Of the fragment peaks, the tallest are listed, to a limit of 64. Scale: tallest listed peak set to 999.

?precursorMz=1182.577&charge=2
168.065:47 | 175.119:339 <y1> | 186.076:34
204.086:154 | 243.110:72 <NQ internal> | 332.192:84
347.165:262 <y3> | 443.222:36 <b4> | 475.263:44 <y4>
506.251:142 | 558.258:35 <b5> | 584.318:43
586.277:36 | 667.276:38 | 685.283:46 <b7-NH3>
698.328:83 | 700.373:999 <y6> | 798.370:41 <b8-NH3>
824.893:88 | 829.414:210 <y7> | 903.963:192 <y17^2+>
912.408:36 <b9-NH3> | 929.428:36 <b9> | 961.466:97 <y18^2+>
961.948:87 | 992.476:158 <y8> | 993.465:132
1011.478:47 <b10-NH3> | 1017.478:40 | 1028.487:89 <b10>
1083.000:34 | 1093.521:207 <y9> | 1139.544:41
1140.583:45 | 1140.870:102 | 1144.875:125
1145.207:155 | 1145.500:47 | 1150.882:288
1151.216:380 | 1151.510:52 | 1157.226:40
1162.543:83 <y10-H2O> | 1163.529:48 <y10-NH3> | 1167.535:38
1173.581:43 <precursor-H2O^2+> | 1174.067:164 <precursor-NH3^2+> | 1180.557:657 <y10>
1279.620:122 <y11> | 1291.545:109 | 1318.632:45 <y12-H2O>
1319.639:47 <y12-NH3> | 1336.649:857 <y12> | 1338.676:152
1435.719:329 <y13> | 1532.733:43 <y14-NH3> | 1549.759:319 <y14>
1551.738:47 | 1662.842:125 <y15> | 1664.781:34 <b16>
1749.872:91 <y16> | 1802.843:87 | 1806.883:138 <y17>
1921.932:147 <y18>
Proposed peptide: ISNQN[Deamidated]GSLNVGVSTYEPQKGDR
ID confidence: 0.99
Molecular formula: C98H158N30O38 | Explained intensity: 69% | Bonds covered: 16 of 21 | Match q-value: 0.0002 | Organism: Dreissena polymorpha | Neutral mass: 2363.139 Da

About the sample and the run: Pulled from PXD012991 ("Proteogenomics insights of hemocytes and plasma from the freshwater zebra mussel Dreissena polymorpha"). The biological source of the sample is Dreissena polymorpha. Peptides were produced with trypsin as the protease. Instrument | Q Exactive.